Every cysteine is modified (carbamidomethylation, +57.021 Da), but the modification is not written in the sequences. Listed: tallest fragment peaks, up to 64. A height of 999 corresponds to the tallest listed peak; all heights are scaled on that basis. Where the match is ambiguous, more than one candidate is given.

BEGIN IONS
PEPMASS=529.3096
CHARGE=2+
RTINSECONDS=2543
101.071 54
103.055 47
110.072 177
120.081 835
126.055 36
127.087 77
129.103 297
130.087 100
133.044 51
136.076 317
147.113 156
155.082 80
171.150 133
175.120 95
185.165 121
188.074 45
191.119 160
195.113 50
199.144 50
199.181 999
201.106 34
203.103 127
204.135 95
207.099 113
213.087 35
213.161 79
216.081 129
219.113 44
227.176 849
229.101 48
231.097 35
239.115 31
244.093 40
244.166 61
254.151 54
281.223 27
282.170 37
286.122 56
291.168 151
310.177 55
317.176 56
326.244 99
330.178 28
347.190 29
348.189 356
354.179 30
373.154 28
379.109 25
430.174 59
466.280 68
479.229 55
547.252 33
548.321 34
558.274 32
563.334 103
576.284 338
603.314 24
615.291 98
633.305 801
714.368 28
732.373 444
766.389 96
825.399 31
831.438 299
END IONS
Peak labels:
a2	199.181
b2	227.176
y7	633.305
y8	732.373
y4	348.189
y6	576.284
y9	831.438
y1-H2O	129.103
y1	147.113
y3	291.168
internal VV-CO	171.150
internal LV-CO	185.165
y1-NH3	130.087
b3	326.244
y7-H2O	615.291
y2	204.135
internal GP	155.082
internal LV	213.161
internal GP-CO	127.087
internal PMGSG	430.174
internal GPM	286.122
y5	479.229
internal VGP	254.151
internal VV	199.144
internal PM	229.101
internal PM-CO	201.106
y6-H2O	558.274
y4-H2O	330.178
y8-H2O	714.368
internal PMGS	373.154
Suggested sequence: ILVVGPMGSGK, confident
Theoretical neutral mass: 1056.6002 Da; Mass error: +4.2 ppm; Intensity explained: 66%; Backbone bonds with an ion: 9 of 10; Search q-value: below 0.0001; Protein match: Thymidine kinase (HMPREF9195_00108, A0AA87NPE2); Position in protein: 40-50; Measured neutral mass: 1056.605 Da

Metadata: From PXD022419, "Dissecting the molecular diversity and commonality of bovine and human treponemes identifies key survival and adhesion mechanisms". The sample: material: cell pellet. Peptides were produced with trypsin as the protease. Instrument for these spectra: Q Exactive.